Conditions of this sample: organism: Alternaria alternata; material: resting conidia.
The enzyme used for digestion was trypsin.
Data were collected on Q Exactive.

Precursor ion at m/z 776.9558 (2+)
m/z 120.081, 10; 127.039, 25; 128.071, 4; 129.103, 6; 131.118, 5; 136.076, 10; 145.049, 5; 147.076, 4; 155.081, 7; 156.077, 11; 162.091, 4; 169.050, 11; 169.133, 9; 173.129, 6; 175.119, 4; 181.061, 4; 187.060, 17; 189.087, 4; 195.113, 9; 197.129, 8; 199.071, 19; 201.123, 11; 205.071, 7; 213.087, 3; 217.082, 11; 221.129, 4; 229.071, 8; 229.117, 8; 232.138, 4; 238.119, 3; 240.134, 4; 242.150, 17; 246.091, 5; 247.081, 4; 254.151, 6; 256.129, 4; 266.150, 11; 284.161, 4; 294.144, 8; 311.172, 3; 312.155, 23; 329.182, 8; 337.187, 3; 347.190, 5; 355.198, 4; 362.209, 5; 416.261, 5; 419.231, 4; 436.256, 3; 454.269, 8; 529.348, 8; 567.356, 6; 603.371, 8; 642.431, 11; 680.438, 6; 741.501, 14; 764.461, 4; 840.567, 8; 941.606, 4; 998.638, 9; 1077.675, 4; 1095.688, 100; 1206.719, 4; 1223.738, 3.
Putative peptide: ESLQPGTVVILLAGR (very strong)
Modifications: none | Elemental formula: C69H121N19O21 | Calculated monoisotopic mass: 1551.8984 Da | Precursor error: -0.9 ppm | Cleavages seen: 12 of 14 | Protein match: 60S ribosomal protein L6 (AA0117_g6467, A0A177DLR6) | Residues: 55-69 | Measured neutral mass: 1551.897 Da | Residues the ladder does not order: E1-S2, L12-A13
Peak annotations:
m/z 120.081, 10 none; 127.039, 25 none; 128.071, 4 none; 129.103, 6 none; 131.118, 5 none; 136.076, 10 none; 145.049, 5 none; 147.076, 4 none; 155.081, 7 int. PG; 156.077, 11 none; 162.091, 4 none; 169.050, 11 none; 169.133, 9 none; 173.129, 6 int. SL-CO; 175.119, 4 y1; 181.061, 4 none; 187.060, 17 none; 189.087, 4 a2; 195.113, 9 none; 197.129, 8 none; 199.071, 19 b2-H2O; 201.123, 11 int. SL; 205.071, 7 none; 213.087, 3 none; 217.082, 11 b2; 221.129, 4 none; 229.071, 8 none; 229.117, 8 none; 232.138, 4 y2; 238.119, 3 int. PGT-H2O; 240.134, 4 none; 242.150, 17 int. LQ; 246.091, 5 none; 247.081, 4 none; 254.151, 6 none; 256.129, 4 int. PGT; 266.150, 11 none; 284.161, 4 none; 294.144, 8 none; 311.172, 3 int. SLQ-H2O; 312.155, 23 b3-H2O; 329.182, 8 int. SLQ; 337.187, 3 none; 347.190, 5 none; 355.198, 4 int. PGTV; 362.209, 5 none; 416.261, 5 y4; 419.231, 4 none; 436.256, 3 none; 454.269, 8 int. PGTVV; 529.348, 8 y5; 567.356, 6 none; 603.371, 8 y12-H2O^2; 642.431, 11 y6; 680.438, 6 none; 741.501, 14 y7; 764.461, 4 none; 840.567, 8 y8; 941.606, 4 y9; 998.638, 9 y10; 1077.675, 4 y11-H2O; 1095.688, 100 y11; 1206.719, 4 y12-NH3; 1223.738, 3 y12.